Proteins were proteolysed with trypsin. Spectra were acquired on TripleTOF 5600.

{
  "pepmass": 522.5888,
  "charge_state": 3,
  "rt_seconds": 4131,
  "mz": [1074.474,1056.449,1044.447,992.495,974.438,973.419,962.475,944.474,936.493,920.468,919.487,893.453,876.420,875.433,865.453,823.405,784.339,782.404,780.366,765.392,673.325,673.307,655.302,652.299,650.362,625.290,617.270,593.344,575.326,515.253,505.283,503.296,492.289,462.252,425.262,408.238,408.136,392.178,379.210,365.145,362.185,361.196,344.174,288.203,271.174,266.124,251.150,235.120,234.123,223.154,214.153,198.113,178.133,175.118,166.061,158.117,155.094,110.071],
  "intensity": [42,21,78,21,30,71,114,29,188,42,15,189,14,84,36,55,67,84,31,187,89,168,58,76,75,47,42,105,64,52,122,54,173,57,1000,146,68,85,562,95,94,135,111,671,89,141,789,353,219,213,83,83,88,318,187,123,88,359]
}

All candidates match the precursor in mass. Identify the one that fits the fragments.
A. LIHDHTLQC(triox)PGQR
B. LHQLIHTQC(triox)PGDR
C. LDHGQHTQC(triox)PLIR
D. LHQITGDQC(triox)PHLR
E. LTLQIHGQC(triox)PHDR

D: LHQITGDQC(triox)PHLR. The counts of b and y ions that match are 1 for A, 5 for B, 2 for C, 14 for D and 1 for E.

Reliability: 90%
Fragment matches:
ion	m/z
y1	175.118
y2	288.203
y3	425.262
y5	673.307
y8	973.419
y9	1074.474
b2	251.150
b3	379.210
b4	492.289
b5	593.344
b6	650.362
b7	765.392
b8	893.453
b9	1044.447
y2-NH3	271.174
y3-NH3	408.238
y4-NH3	505.283
y6-NH3	784.339
y9-H2O	1056.449
b3-H2O	361.196
b3-NH3	362.185
b5-H2O	575.326
b8-H2O	875.433
b8-NH3	876.420
a2	223.154
a8	865.453
internal PH	235.120
internal HQ	266.124
H immonium	110.071